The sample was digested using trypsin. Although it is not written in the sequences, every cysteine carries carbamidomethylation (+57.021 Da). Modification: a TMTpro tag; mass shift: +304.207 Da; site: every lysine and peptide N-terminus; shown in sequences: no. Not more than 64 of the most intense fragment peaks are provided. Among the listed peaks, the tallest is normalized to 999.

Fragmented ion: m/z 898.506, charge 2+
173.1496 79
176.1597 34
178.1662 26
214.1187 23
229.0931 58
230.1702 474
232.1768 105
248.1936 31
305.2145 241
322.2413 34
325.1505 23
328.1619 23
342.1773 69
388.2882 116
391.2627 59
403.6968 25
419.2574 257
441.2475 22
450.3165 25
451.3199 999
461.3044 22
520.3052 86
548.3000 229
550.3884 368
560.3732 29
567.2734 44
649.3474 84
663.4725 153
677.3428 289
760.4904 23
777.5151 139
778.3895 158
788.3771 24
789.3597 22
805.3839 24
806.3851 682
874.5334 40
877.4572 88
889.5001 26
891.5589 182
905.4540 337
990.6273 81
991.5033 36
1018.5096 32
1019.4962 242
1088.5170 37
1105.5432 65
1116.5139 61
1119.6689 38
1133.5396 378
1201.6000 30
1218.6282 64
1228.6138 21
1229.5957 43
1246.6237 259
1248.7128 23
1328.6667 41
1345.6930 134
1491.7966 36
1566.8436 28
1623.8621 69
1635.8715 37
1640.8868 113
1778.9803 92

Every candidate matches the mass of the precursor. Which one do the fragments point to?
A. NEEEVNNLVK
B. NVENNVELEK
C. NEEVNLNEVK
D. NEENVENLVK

A, which is NEEEVNNLVK. b and y ions matched to peaks: 17 for A, 3 for B, 9 for C and 13 for D.

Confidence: 99%
Ions assigned: y1 451.32, y2 550.39, y3 663.47, y4 777.52, y5 891.56, y6 990.63, y7 1119.67, y8 1248.71, b1 419.26, b2 548.30, b3 677.34, b4 806.39, b5 905.45, b6 1019.50, b7 1133.54, b8 1246.62, b9 1345.69, y4-NH3 760.49, y5-NH3 874.53, b4-H2O 788.38, b4-NH3 789.36, b7-NH3 1116.51, b8-H2O 1228.61, b8-NH3 1229.60, b9-NH3 1328.67, a1 391.26, a2 520.31, a3 649.35, a4 778.39, a5 877.46, a6 991.50, a7 1105.54, a8 1218.63, prec-H2O++ 889.50, VN internal 214.12, NN internal 229.09, VNN internal 328.16, NNL internal 342.18, VNNL internal 441.25, cleaved tag 305.21